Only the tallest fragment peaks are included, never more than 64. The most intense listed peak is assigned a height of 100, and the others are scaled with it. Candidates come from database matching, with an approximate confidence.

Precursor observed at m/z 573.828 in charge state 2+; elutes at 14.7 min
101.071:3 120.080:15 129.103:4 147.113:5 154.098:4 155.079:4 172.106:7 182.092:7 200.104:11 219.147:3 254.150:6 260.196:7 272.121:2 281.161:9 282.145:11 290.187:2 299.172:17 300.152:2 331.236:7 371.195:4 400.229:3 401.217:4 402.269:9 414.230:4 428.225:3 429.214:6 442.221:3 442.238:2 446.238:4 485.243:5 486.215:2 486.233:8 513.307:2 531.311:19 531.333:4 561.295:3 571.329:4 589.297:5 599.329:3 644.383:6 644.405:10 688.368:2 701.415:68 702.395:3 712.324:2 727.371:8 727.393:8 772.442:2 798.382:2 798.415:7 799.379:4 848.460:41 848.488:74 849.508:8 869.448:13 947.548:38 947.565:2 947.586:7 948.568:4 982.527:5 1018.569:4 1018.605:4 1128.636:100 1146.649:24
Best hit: QAVFGIEAALK
Reliability: 99%
Calculated monoisotopic mass: 1145.6445 Da
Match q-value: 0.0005
Observed mass: 1145.641 Da
Order not shown by the fragments: none
Identified fragments:
848.488 → y8
701.415 → y7
947.548 → y9
1146.649 → precursor
531.311 → y5
299.172 → b3
120.080 → Imm-F
869.448 → b9-H2O
282.145 → b3-NH3
200.104 → b2
644.405 → y6
402.269 → y4
281.161 → b3-H2O
727.371 → b7-H2O
486.233 → b5-NH3
260.196 → y2
331.236 → y3
182.092 → b2-H2O
798.415 → b8-H2O
172.106 → a2
429.214 → b4-NH3
485.243 → b5-H2O
982.527 → b10-H2O
147.113 → y1
371.195 → int GIEA
1018.605 → y10
129.103 → y1-H2O
446.238 → b4
428.225 → b4-H2O
599.329 → b6-NH3
101.071 → a1
513.307 → y5-H2O

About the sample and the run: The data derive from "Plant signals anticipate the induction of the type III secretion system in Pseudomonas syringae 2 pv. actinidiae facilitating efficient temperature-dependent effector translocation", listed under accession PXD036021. The sample was sourced from Pseudomonas syringae. Recorded for this sample: material: culture supernatant (secretome); medium: hrp-inducing minimal medium (HIM). Proteins were proteolysed with trypsin. What were the spectra measured on? TripleTOF 5600.